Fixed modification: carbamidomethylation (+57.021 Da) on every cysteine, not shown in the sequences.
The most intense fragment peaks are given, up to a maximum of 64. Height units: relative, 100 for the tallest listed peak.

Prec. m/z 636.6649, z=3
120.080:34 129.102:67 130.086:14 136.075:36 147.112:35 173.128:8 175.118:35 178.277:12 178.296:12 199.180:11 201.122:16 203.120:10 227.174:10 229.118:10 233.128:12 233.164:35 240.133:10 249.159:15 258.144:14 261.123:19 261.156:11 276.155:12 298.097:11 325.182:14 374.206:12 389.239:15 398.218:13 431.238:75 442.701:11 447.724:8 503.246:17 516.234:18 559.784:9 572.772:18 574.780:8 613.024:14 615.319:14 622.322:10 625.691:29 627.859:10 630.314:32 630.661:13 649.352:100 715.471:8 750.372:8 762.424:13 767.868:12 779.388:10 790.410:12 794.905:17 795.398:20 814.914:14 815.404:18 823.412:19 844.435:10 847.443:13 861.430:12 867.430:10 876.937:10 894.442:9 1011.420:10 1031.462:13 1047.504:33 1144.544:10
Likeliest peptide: YRDLIEAADTIGQMRR
Estimated confidence: very likely
Modified residues: none
Chemical formula: C80H134N26O26S
Theoretical neutral mass: 1906.9683 Da
Explained intensity: 26%
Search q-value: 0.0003
Precursor neutral mass: 1906.973 Da
Stretches of unproven order: Y1-R2, D3-E6, A7-D9, I11-R15
Peaks accounted for: 136.08 (Imm-Y), 175.12 (y1), 431.24 (y7++), 559.78 (y10++), 574.78 (b10++), 622.32 (b11-H2O++), 630.31 (y5-NH3), 630.66 (precursor-H2O+++), 790.41 (b6), 794.91 (y14++), 844.44 (y7-NH3), 867.43 (b15++), 1047.50 (b9)

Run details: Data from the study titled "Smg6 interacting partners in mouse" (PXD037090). In terms of species, the sample is from Mus musculus. The sample: material: chromatoid body from testis; genotype: control (Smg6 floxed, Ngn3-Cre negative); extract: DDX4 immunoprecipitation (chromatoid body isolation). Cleaved with trypsin. The mass spectrometer used was LTQ Orbitrap Elite, with HCD as the fragmentation method.